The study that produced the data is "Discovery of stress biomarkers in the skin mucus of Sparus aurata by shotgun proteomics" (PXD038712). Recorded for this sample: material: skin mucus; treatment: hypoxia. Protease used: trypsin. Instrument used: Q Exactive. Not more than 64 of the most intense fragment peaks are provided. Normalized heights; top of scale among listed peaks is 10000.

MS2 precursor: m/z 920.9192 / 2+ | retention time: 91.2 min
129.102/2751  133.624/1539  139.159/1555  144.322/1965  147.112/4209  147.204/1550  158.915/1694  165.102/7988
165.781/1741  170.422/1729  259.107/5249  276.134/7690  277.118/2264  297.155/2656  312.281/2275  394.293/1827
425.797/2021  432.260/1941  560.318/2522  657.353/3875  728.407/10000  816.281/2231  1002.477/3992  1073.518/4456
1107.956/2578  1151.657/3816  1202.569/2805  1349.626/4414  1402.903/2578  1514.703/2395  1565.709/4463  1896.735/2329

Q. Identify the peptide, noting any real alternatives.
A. FQSEFEANC[Carbamidomethyl]PAQWVK
Confidence: 0.99
Next best: none

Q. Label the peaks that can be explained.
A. [(147.112, "y1+"), (432.260, "y3+"), (560.318, "y4+"), (728.407, "y6+"), (1002.477, "y8+"), (1073.518, "y9+"), (1202.569, "y10+"), (1349.626, "y11+"), (1565.709, "y13+"), (276.134, "b2+"), (129.102, "y1-H2O+"), (259.107, "b2-NH3+"), (277.118, "EF internal"), (297.155, "PAQ internal")]